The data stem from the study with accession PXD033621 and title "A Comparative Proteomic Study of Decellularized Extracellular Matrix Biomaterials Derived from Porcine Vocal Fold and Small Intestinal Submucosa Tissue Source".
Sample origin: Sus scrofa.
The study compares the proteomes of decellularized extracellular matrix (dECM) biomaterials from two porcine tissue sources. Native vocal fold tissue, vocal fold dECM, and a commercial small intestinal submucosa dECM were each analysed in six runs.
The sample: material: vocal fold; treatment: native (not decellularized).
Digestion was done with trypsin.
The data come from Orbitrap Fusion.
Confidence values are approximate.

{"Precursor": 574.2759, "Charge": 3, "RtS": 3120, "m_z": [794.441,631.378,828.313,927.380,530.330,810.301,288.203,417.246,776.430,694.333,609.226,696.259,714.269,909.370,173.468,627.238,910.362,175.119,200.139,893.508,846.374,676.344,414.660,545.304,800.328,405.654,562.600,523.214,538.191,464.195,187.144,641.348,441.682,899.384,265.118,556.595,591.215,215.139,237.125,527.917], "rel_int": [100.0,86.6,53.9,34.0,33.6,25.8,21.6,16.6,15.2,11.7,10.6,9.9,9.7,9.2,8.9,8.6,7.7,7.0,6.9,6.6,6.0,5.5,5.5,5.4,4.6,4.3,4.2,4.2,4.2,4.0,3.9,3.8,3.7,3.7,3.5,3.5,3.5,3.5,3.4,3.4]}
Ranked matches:
1. ESHDSASNVYTLELR	99%
Modifications: none | Elemental formula: C72H113N21O28 | Intensity explained: 87% | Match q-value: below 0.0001 | Measured neutral mass: 1719.806 Da | Residues whose order the peaks leave open: E1-A6
Peaks accounted for: [(175.12, "y1"), (187.14, "int. TL-CO"), (215.14, "int. TL"), (237.13, "int. YT-CO"), (265.12, "int. YT"), (288.20, "y2"), (405.65, "b8-H2O^2"), (414.66, "b8^2"), (417.25, "y3"), (464.20, "b9^2"), (530.33, "y4"), (538.19, "b5-H2O"), (609.23, "b6-H2O"), (627.24, "b6"), (631.38, "y5"), (696.26, "b7-H2O"), (714.27, "b7"), (776.43, "y6-H2O"), (794.44, "y6"), (810.30, "b8-H2O"), (828.31, "b8"), (893.51, "y7"), (899.38, "a9"), (909.37, "b9-H2O"), (910.36, "b9-NH3"), (927.38, "b9")]